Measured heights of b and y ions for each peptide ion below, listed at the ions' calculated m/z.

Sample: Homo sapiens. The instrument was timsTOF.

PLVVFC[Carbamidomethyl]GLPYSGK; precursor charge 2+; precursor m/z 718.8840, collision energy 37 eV
211.144 <100> b2, 291.166 <84> y3, 310.213 <76> b3, 409.281 <70> b4, 454.230 <51> y4, 551.282 <95> y5, 556.349 <32> b5, 716.380 <41> b6, 721.388 <72> y7, 773.401 <49> b7
881.419 <40> y8, 886.486 <33> b8, 983.538 <36> b9, 1028.487 <48> y9, 1127.555 <38> y10, 1226.624 <47> y11, 1233.634 <30> b11

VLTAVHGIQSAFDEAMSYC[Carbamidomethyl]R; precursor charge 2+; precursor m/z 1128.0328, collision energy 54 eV
385.245 <92> b4, 498.213 <50> y3, 621.372 <57> b6, 678.393 <42> b7, 716.285 <46> y5, 916.365 <100> y7, 919.536 <65> b9, 1006.568 <75> b10, 1178.460 <11> y9, 1339.700 <44> b13
1464.588 <8> y12

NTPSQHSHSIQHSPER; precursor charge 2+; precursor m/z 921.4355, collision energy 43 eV
488.246 <60> y4, 625.305 <53> y5, 752.332 <47> b7, 753.364 <9> y6, 953.480 <100> y8, 1090.539 <69> y9, 1177.571 <41> y10, 1217.566 <10> b11, 1529.720 <42> y13

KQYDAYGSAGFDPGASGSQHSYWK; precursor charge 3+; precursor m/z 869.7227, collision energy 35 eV
333.192 <18> y2, 360.677 <27> y5++, 496.255 <24> y3, 535.251 <18> b4, 575.767 <31> y10++, 583.287 <19> y4, 606.288 <15> b5, 652.283 <24> b12++, 652.805 <100> y12++, 710.318 <14> y13++
769.352 <18> b6, 826.373 <23> b7, 847.882 <24> y16++, 913.405 <7> b8, 935.437 <12> y7, 984.442 <15> b9, 992.458 <35> y8, 1036.958 <15> y20++, 1041.464 <13> b10, 1056.456 <14> b21++
1079.490 <7> y9, 1176.004 <17> y22++, 1207.549 <12> y11, 1240.033 <16> y23++, 1303.559 <3> b12

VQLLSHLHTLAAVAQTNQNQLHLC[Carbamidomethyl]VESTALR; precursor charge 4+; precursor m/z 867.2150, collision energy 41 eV
341.218 <21> b3, 454.302 <28> b4, 515.296 <41> b9++, 541.334 <32> b5, 547.320 <19> y5, 571.838 <54> b10++, 607.356 <59> b11++, 642.875 <100> b12++, 649.848 <54> y11++, 676.362 <23> y6
678.393 <24> b6, 692.409 <48> b13++, 727.928 <34> b14++, 775.431 <26> y7, 791.477 <49> b7, 791.957 <31> b15++, 891.949 <51> y15++, 899.502 <28> b17++, 928.536 <24> b8, 935.461 <40> y8
942.473 <59> y16++, 1006.503 <42> y17++, 1029.584 <21> b9, 1042.021 <42> y18++, 1048.546 <20> y9, 1091.555 <41> y19++, 1142.668 <27> b10, 1162.592 <38> y21++, 1185.604 <18> y10, 1383.811 <14> b13
1506.775 <25> y27++

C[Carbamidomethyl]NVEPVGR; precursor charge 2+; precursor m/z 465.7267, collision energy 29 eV
232.140 <51> y2, 275.081 <23> b2, 331.209 <34> y3, 374.149 <21> b3, 428.262 <100> y4, 557.304 <47> y5, 656.373 <21> y6, 770.416 <30> y7

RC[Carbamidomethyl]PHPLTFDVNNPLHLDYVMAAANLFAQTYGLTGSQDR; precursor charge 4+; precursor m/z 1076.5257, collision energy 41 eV
418.204 <56> y3, 505.237 <99> y4, 551.251 <50> b4, 562.258 <53> y5, 648.813 <92> y12++, 663.306 <84> y6, 776.390 <79> y7, 833.411 <100> y8, 862.435 <27> b7, 996.474 <9> y9
1095.531 <43> b18++, 1097.522 <48> y10, 1317.141 <67> b23++

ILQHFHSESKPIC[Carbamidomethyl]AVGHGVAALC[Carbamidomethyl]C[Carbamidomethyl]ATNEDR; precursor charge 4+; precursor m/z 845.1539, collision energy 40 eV
419.188 <36> y3, 433.177 <57> y7++, 492.293 <46> b4, 513.192 <58> y8++, 533.231 <44> y4, 604.315 <72> b10++, 634.279 <80> y5, 639.361 <34> b5, 652.841 <34> b11++, 705.316 <73> y6
776.420 <38> b6, 789.398 <51> b13++, 815.857 <86> y15++, 863.452 <14> b7, 865.347 <100> y7, 865.391 <66> y16++, 874.451 <59> b15++, 902.962 <59> b16++, 980.925 <72> y18++, 992.495 <36> b8
1000.002 <63> b18++, 1025.378 <51> y8, 1037.467 <80> y19++, 1079.527 <28> b9, 1085.993 <32> y20++, 1138.462 <41> y9, 1207.622 <8> b10, 1209.499 <27> y10, 1280.536 <33> y11, 1436.626 <29> y13